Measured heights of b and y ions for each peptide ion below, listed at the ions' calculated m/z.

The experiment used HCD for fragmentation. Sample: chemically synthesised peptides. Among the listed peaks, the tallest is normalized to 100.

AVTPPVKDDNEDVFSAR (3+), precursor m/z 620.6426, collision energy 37
- 171.11:100 <b2>
- 175.12:21 <y1>
- 240.63:2 <y4++>
- 246.16:6 <y2>
- 272.16:14 <b3>
- 333.19:30 <y3>
- 462.25:3 <b9++>
- 480.26:79 <y4>
- 579.32:56 <y5>
- 648.30:34 <y11++>
- 694.35:41 <y6>
- 697.83:8 <y12++>
- 746.36:35 <y13++>
- 794.88:54 <y14++>
- 823.39:12 <y7>
- 845.41:2 <y15++>
- 937.44:18 <y8>
- 1052.46:15 <y9>
- 1167.49:31 <y10>
- 1281.60:1 <b12>
- 1295.59:20 <y11>
- 1394.65:7 <y12>
- 1491.71:12 <y13>

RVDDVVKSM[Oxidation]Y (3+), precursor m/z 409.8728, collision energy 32
- 182.08:39 <y1>
- 256.18:7 <b2>
- 329.12:2 <y2>
- 371.20:17 <b3>
- 416.15:5 <y3>
- 450.25:8 <b8++>
- 486.23:100 <b4>
- 523.77:2 <b9++>
- 544.24:10 <y4>
- 585.30:21 <b5>
- 643.31:10 <y5>
- 684.37:11 <b6>
- 812.46:3 <b7>

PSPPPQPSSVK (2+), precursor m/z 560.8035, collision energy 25
- 147.11:1 <y1>
- 185.09:4 <b2>
- 246.18:1 <y2>
- 282.14:1 <b3>
- 333.21:1 <y3>
- 371.71:1 <y7++>
- 379.20:1 <b4>
- 420.23:4 <y8++>
- 468.76:100 <y9++>
- 512.28:4 <y10++>
- 517.30:1 <y5>
- 604.31:1 <b6>
- 742.41:3 <y7>
- 839.46:6 <y8>
- 936.51:7 <y9>
- 974.49:1 <b10>
- 1023.55:1 <y10>

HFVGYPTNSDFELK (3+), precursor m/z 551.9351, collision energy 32
- 147.11:26 <y1>
- 260.20:21 <y2>
- 285.13:39 <b2>
- 384.20:11 <b3>
- 389.24:10 <y3>
- 441.22:24 <b4>
- 536.31:11 <y4>
- 604.29:100 <b5>
- 738.37:19 <y6>
- 852.41:29 <y7>
- 953.46:15 <y8>